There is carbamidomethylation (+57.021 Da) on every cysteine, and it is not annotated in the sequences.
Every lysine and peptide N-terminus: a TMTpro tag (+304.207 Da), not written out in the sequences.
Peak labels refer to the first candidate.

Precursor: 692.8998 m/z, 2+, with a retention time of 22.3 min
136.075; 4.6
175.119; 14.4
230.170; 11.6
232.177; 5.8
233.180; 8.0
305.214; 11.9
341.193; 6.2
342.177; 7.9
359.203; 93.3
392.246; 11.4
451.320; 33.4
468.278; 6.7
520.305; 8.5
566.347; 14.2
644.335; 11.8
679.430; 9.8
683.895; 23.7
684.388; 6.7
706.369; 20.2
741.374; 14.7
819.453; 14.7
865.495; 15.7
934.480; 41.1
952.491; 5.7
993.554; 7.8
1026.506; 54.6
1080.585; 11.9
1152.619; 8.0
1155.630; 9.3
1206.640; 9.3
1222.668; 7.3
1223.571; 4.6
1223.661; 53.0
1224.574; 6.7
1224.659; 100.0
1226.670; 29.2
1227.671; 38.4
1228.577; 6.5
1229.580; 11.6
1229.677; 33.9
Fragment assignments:
m/z 451.320: y1
m/z 566.347: y2
m/z 679.430: y3
m/z 865.495: y5
m/z 993.554: y6
m/z 392.246: b1
m/z 520.305: b2
m/z 706.369: b4
m/z 819.453: b5
m/z 934.480: b6
m/z 683.895: prec-H2O 2+
m/z 684.388: prec-NH3 2+
m/z 305.214: tag ion
Proposed sequence: SQGEIDK
Estimated confidence: 98%
Modified residues: only the fixed ones
Formula: C47[13C]14H103N11[15N]4O20
Calculated monoisotopic mass: 1383.7855 Da
Precursor mass error: -0.3 ppm
Bond coverage: 5 of 6
Organism: Mus musculus
Measured neutral mass: 1383.785 Da
Order not fixed by the main ion series: G3-E4

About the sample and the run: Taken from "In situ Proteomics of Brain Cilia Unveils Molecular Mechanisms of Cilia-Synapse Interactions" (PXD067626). Organism of origin: Mus musculus. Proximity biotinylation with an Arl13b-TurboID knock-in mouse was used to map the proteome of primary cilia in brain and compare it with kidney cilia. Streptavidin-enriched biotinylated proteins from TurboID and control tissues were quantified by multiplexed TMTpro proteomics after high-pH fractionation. Conditions of this sample: extract: streptavidin-enriched biotinylated proteins; fraction: fraction 3. Protease: trypsin. The data were collected using HCD fragmentation.